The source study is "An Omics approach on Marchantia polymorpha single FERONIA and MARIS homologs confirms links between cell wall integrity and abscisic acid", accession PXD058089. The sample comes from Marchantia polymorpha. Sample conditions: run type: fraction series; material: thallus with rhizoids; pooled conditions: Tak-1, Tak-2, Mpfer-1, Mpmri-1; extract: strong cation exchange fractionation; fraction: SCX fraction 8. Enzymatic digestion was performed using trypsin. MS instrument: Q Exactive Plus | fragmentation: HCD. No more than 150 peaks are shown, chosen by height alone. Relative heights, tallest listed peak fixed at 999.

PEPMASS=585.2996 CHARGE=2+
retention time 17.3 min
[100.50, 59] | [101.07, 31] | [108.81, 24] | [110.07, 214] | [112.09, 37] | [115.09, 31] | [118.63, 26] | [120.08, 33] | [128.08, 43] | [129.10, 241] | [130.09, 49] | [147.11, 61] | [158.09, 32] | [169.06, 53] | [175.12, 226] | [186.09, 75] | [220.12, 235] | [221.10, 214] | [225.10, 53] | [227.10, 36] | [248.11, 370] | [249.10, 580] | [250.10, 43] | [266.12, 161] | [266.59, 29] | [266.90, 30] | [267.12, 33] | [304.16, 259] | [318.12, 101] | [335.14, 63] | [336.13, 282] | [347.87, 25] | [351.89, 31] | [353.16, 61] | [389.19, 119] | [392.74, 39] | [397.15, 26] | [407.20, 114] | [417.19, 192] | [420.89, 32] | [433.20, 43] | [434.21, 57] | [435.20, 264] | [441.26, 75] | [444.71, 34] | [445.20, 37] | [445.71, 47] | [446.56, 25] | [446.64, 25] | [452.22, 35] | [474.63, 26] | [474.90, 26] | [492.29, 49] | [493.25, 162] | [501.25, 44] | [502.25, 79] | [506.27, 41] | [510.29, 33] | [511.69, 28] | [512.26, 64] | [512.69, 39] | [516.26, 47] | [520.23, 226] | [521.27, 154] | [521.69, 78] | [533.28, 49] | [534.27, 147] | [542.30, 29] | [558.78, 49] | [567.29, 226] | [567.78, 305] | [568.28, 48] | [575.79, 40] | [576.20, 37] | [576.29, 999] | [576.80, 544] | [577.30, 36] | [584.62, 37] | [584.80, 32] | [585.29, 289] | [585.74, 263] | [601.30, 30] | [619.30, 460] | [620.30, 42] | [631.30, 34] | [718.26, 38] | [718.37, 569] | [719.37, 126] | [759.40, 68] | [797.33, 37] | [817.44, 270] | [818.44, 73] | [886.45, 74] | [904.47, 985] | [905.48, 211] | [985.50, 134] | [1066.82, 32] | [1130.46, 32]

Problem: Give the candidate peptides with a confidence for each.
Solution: QHSVVVSEER
Probability: 99%

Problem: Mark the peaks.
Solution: 175.12 y1, 304.16 y2, 433.20 y3, 520.23 y4, 619.30 y5, 718.37 y6, 817.44 y7, 904.47 y8, 521.27 y9++, 266.12 b2, 353.16 b3, 452.22 b4, 158.09 y1-NH3, 601.30 y5-H2O, 886.45 y8-H2O, 512.26 y9-H2O++, 248.11 b2-H2O, 249.10 b2-NH3, 335.14 b3-H2O, 336.13 b3-NH3, 434.21 b4-H2O, 435.20 b4-NH3, 533.28 b5-H2O, 534.27 b5-NH3, 101.07 a1, 576.29 p-H2O++, 225.10 internal HS, 110.07 H immonium, 112.09 R-NH3 immonium, 250.10 b2-NH3 isotope, 576.80 p-H2O++ isotope, 577.30 p-H2O++ 2nd isotope, 620.30 y5 isotope, 719.37 y6 isotope, 818.44 y7 isotope, 905.48 y8 isotope